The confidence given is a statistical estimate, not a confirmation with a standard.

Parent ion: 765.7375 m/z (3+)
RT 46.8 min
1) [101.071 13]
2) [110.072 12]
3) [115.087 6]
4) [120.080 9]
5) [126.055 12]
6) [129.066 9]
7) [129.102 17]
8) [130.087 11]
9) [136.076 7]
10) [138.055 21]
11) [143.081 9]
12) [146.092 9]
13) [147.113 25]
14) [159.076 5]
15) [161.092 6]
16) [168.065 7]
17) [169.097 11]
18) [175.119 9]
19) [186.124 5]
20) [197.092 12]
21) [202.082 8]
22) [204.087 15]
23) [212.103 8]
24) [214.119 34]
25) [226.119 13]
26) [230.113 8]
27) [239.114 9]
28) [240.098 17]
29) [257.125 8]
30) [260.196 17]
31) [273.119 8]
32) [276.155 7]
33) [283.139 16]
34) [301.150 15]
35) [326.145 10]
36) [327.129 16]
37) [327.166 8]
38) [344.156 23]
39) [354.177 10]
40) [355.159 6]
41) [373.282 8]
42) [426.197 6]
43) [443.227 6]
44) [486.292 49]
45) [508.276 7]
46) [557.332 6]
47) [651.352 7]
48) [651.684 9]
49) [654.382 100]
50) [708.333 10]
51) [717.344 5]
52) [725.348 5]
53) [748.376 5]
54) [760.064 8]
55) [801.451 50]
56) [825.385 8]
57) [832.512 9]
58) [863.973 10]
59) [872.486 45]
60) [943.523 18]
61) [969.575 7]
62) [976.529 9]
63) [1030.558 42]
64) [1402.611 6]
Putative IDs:
1. QQSPQGTQTQLEHGSTTIILK (confidence 0.90)
PTMs: none
Elemental formula: C97H163N29O35
Bond coverage: 8 of 20
Protein match: Centrosome-associated zinc finger protein Cp190 (Cp190, Q24478)
Protein's organism: Drosophila melanogaster
Precursor neutral mass: 2294.191 Da
Annotated peaks: a1 at 101.071, Imm-H at 110.072, y1-H2O at 129.102, y1-NH3 at 130.087, y1 at 147.113, b2-H2O at 239.114, b2-NH3 at 240.098, b2 at 257.125, y2 at 260.196, int(PQG) at 283.139, b3-H2O at 326.145, b3-NH3 at 327.129, b3 at 344.156, y3 at 373.282, y18 3+ at 651.352, y18 3+ iso1 at 651.684, precursor-NH3 3+ at 760.064, y8 at 832.512, y16 2+ at 863.973, y9 at 969.575, y18 2+ at 976.529

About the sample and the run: Derived from Drosophila melanogaster. Enzyme: trypsin. Setup: Q Exactive, HCD.